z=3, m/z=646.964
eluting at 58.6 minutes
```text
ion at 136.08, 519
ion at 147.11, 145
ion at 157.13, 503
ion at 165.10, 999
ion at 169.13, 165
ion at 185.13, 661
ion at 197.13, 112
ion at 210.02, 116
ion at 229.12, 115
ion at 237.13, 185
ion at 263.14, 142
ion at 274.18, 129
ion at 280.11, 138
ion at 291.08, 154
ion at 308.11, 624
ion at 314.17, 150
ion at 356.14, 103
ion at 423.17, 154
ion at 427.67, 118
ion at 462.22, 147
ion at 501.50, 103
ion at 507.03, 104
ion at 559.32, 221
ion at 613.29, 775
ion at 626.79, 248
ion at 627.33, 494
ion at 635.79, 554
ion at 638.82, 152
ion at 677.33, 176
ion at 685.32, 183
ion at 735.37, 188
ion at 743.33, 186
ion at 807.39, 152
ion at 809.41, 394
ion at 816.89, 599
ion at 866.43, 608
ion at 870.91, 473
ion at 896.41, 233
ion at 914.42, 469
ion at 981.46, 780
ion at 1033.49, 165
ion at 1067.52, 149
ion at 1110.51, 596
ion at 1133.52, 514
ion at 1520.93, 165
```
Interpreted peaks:
- 147.11: y1 +K
- 462.22: y4 +DAE
- 1133.52: y11
- 635.79: y12(2+) +H
- 685.32: y13(2+) +V
- 896.41: y16(2+) +C(cam)YV
- 308.11: b2 +FC(cam)
- 626.79: y12-18(2+)
- 807.39: y15-18(2+)
- 280.11: a2
- 136.08: Y immonium
Putative peptide: FC(cam)YVVHTGAASFHDAEK (90%)
Modifications: carbamidomethylation on C2 | Matched intensity: 25% | Protein's organism: Caenorhabditis elegans | Order not shown by the fragments: Y3-V4, T7-H13, D14-E16

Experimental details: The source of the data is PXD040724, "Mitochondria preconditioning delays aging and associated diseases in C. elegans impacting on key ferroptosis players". Material from Caenorhabditis elegans was analysed. The study asks whether mild iron depletion, through frataxin silencing or the iron chelator bipyridine, protects C. elegans against hypoxia-, age- and proteotoxicity-induced neuromuscular decline, possibly by counteracting ferroptosis. Proteomics of worm lysates was used to examine the mechanism. Experimental condition: material: whole worms; extract: tryptic digest of worm lysate. Peptides were produced with trypsin as the protease. Measurements were performed with Q Exactive as the instrument.